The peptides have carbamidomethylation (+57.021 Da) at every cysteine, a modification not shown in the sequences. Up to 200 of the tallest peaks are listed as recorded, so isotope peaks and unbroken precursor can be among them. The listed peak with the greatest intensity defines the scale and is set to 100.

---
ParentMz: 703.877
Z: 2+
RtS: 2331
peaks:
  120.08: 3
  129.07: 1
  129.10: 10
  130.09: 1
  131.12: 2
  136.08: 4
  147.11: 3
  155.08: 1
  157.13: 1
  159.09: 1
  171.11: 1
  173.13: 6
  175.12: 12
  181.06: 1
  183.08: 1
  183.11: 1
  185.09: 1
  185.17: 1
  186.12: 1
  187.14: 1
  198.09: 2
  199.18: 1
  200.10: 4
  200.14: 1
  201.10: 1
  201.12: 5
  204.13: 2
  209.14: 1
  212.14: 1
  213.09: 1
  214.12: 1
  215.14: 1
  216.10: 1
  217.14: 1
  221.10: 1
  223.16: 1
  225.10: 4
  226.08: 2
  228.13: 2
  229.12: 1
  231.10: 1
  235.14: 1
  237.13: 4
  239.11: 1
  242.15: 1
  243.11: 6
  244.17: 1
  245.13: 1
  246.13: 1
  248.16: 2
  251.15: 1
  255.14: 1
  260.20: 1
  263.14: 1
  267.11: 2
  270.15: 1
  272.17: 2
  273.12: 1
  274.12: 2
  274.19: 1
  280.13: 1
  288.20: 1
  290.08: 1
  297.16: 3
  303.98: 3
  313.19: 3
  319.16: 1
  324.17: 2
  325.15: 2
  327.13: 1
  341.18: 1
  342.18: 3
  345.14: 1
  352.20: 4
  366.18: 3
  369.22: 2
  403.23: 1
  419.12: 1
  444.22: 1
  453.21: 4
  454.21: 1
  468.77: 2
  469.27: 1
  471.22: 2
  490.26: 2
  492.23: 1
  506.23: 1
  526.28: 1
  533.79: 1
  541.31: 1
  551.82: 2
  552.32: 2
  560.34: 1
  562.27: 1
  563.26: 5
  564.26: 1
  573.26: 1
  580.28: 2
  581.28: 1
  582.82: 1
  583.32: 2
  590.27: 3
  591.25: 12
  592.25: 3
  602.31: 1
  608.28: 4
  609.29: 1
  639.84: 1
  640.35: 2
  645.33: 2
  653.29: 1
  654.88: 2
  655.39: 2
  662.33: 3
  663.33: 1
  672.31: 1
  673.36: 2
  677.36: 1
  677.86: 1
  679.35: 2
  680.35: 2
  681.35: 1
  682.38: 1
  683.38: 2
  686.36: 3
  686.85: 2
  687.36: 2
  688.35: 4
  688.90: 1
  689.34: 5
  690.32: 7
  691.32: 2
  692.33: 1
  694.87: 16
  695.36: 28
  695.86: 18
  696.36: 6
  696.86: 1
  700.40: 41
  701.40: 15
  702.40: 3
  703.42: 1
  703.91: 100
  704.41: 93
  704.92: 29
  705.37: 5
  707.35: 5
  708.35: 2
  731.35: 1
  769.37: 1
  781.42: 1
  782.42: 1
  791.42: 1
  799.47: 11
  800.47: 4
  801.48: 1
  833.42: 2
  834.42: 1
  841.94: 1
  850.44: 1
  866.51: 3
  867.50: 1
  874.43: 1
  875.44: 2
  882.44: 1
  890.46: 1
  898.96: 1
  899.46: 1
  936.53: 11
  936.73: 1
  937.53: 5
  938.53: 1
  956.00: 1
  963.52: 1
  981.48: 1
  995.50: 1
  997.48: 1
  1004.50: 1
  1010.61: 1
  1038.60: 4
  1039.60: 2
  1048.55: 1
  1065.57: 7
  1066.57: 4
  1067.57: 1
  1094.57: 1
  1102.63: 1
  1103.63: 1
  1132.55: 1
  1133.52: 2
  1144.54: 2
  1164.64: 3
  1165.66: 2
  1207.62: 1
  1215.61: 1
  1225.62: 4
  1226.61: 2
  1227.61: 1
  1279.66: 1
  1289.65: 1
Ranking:
  QNVEHVPLSLDR (secure)
PTMs: none
Formula: C60H99N19O20
Calculated mass: 1405.7314 Da
Matched intensity: 42%
Bonds covered: 9 of 11
Organism: Homo sapiens
Specificity: one end was not made by the enzyme
Residues the ladder does not order: P7-L8, L10-D11
Fragment annotation: 175.12 is y1; 403.23 is y3; 490.26 is y4; 700.40 is y6; 799.47 is y7; 936.53 is y8; 468.77 is y8^2+; 1065.57 is y9; 1164.64 is y10; 582.82 is y10^2+; 639.84 is y11^2+; 243.11 is b2; 342.18 is b3; 471.22 is b4; 608.28 is b5; 707.35 is b6; 273.12 is y2-17; 683.38 is y6-17; 1048.55 is y9-17; 225.10 is b2-18; 226.08 is b2-17; 324.17 is b3-18; 325.15 is b3-17; 453.21 is b4-18; 590.27 is b5-18; 591.25 is b5-17; 689.34 is b6-18; 690.32 is b6-17; 1215.61 is b11-17; 580.28 is a5; 679.35 is a6; 694.87 is precursor-18^2+; 695.36 is precursor-17^2+; 173.13 is internal-LS-28; 183.11 is internal-LS-18; 186.12 is internal-NV-28; 201.12 is internal-LS; 209.14 is internal-HV-28; 214.12 is internal-NV; 229.12 is internal-VE; 237.13 is internal-HV; 239.11 is internal-EH-28; 267.11 is internal-EH; 366.18 is internal-VEH; 469.27 is y8^2+ iso1; 581.28 is a5 iso1; 583.32 is y10^2+ iso1; 592.25 is b5-17 iso1; 609.29 is b5 iso1; 691.32 is b6-17 iso1; 692.33 is b6-17 iso2; 695.86 is precursor-17^2+ iso1; 696.36 is precursor-17^2+ iso2; 696.86 is precursor-17^2+ iso3; 701.40 is y6 iso1; 702.40 is y6 iso2; 708.35 is b6 iso1; 800.47 is y7 iso1; 801.48 is y7 iso2; 937.53 is y8 iso1; 938.53 is y8 iso2; 1066.57 is y9 iso1; 1067.57 is y9 iso2

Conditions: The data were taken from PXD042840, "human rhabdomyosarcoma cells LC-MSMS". Taxonomy: Homo sapiens. Sample conditions: run type: blank. Proteolysis: trypsin. Instrument used: Q Exactive HF. Fragmentation used: HCD.